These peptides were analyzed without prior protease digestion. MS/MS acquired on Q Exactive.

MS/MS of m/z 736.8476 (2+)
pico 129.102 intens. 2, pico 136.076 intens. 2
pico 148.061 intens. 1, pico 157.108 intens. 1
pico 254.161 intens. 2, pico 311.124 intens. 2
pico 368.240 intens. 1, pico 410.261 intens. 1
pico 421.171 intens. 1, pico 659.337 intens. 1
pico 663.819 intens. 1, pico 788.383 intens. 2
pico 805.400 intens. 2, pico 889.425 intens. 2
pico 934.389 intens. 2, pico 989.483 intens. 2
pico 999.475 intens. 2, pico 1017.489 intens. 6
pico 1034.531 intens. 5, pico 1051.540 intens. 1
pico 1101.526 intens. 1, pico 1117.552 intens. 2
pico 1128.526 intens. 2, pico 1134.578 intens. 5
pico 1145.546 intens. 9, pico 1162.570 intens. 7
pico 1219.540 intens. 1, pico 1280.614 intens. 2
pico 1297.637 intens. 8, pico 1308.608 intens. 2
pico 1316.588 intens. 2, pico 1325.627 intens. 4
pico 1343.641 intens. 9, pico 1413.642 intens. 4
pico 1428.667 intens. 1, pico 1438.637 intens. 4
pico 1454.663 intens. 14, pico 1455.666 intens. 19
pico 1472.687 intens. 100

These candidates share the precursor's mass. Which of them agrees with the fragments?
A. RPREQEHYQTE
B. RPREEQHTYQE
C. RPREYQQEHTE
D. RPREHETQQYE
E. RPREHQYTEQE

D
The counts of b and y ions that match are 7 for A, 8 for B, 7 for C, 10 for D and 7 for E.

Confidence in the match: 0.99
Fragment assignments: 1472.687 = prec; 1145.546 = b9-NH3; 1297.637 = a10; 1162.570 = b9; 1017.489 = b8-NH3; 1134.578 = a9; 1325.627 = b10; 1316.588 = y10; 889.425 = b7-NH3; 1308.608 = b10-NH3; 934.389 = y7; 254.161 = b2; 136.076 = imm Y; 311.124 = y2; 805.400 = b6; 788.383 = b6-NH3; 421.171 = y3-H2O; 1219.540 = y9; 410.261 = b3; 659.337 = b5-NH3; 148.061 = y1